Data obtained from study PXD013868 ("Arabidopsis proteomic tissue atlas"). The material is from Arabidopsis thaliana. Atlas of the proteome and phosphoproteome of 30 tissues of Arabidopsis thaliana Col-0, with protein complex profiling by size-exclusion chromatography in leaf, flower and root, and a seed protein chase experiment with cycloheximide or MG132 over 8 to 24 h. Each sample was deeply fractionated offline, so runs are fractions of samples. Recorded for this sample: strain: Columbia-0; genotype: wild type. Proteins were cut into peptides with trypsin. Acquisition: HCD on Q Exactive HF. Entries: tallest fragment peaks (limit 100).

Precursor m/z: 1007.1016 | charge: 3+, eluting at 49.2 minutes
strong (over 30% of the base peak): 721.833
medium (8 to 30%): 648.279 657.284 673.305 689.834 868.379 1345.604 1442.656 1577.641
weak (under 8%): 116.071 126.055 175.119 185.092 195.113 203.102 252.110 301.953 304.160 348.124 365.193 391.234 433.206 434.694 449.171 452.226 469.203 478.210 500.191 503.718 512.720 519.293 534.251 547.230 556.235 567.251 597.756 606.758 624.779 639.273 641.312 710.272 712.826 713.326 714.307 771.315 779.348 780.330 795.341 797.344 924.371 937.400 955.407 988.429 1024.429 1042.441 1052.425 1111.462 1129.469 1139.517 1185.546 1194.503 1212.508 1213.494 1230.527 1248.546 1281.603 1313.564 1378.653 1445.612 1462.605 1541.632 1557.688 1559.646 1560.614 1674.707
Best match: NHLSDTEASSSTTMDPPPVQEM(+15.99)NTEER
How sure: secure
Also possible: none in contention
Formula: C120H191N35O52S2
Precursor error: +0.4 ppm
Bonds covered: 21 of 26
Protein: (thale cress) hypothetical protein (At2g45010, A0A178VV31)
Protein's organism: Arabidopsis thaliana
Observed mass: 3018.283 Da
Residues the ladder does not order: N1-H2, T6-E7, T13-M14, P18-V19, M22-N23
Peak identities: 175.12 y1, 304.16 y2, 433.21 y3, 534.25 y4, 795.34 y6, 924.37 y7, 1052.43 y8, 1248.55 y10, 624.78 y10++, 1345.60 y11, 673.31 y11++, 1442.66 y12, 721.83 y12++, 1557.69 y13, 779.35 y13++, 252.11 b2, 365.19 b3, 452.23 b4, 567.25 b5, 797.34 b7, 868.38 b8, 434.69 b8++, 955.41 b9, 478.21 b9++, 1042.44 b10, 1129.47 b11, 1230.53 b12, 1462.61 b14, 1577.64 b15, 1674.71 b16, 988.43 y8-CH4SO, 1281.60 y11-CH4SO, 1378.65 y12-CH4SO, 689.83 y12-CH4SO++, 712.83 y12-H2O++, 713.33 y12-NH3++, 937.40 b9-H2O, 469.20 b9-H2O++, 1024.43 b10-H2O, 512.72 b10-H2O++, 1111.46 b11-H2O, 556.24 b11-H2O++, 1212.51 b12-H2O, 1213.49 b12-NH3, 606.76 b12-H2O++, 1313.56 b13-H2O, 657.28 b13-H2O++, 1559.65 b15-H2O, 1560.61 b15-NH3, 185.09 int. TT-H2O, 195.11 int. PP, 203.10 int. TT, 348.12 int. TMD, 391.23 int. PPPV, 449.17 int. TTMD, 519.29 int. PPPVQ